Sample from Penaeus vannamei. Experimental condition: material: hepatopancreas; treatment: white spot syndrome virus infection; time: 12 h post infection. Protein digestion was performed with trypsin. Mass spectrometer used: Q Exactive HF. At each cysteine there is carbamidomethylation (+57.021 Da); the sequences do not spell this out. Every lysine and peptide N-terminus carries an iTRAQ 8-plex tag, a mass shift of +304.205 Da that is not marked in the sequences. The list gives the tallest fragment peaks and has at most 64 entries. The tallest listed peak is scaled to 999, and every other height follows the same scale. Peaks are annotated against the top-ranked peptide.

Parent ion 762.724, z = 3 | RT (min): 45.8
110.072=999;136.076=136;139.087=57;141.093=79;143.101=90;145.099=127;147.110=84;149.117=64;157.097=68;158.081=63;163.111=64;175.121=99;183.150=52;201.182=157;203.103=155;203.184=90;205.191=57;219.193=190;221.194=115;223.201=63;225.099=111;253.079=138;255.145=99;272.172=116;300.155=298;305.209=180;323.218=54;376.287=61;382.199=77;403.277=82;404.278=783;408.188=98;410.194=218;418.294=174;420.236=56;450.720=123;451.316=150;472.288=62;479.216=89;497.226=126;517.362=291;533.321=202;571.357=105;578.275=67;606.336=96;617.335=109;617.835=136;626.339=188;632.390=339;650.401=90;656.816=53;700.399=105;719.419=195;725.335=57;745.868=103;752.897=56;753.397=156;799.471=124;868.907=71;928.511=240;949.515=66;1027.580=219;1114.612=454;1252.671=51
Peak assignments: Imm-H at 110.072; y3 at 300.155; b2 at 533.321; intact tag at 305.209; b1 at 418.294; y2 at 203.103; b5^2 at 450.720; b9^2 at 656.816
Match: LDDHDLPSDLPDHLVPPS (low)
Observed mass: 2285.150 Da